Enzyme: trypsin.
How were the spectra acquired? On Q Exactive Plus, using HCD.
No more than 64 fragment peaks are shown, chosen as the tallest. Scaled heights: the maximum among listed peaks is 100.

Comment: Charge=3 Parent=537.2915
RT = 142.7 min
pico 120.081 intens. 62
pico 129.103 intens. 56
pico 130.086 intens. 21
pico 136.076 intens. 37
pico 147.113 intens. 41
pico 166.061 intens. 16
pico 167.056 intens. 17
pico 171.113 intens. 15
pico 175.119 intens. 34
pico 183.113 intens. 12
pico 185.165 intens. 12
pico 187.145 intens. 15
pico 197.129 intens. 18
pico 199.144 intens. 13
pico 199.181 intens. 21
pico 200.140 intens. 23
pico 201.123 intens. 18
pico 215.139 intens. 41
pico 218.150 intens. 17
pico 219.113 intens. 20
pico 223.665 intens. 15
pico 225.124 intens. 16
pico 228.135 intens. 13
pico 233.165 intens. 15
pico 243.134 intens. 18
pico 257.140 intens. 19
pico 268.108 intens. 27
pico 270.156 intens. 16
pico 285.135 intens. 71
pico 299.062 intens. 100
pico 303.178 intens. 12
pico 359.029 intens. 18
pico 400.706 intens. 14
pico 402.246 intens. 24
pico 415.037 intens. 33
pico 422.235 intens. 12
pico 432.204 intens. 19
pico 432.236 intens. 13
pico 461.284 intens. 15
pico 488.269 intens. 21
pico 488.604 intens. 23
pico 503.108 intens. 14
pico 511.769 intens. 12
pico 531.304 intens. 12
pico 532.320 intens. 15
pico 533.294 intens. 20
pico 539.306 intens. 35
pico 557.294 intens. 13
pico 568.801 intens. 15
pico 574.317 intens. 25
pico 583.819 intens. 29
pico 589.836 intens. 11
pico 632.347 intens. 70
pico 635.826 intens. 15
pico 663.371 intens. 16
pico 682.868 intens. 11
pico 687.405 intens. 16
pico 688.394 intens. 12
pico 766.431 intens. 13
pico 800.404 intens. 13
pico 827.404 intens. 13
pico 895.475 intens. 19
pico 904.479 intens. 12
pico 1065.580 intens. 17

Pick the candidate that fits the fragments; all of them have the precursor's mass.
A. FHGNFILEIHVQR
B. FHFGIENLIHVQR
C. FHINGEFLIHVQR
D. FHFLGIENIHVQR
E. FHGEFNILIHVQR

D; FHFLGIENIHVQR. Matching b and y ions: 7 for A, 9 for B, 7 for C, 13 for D and 7 for E.

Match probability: 99%
Ion assignments: 285.135 b2 | 120.081 imm F | 539.306 y4 | 175.119 y1 | 402.246 y3 | 488.604 y12^3+ isotope | 488.269 y12^3+ | 533.294 y9^2+ | 895.475 y7 | 257.140 a2 | 432.204 b3 | 1065.580 y9 | 663.371 y11^2+ | 270.156 y4^2+ | 766.431 y6 | 303.178 y2 | 589.836 y10^2+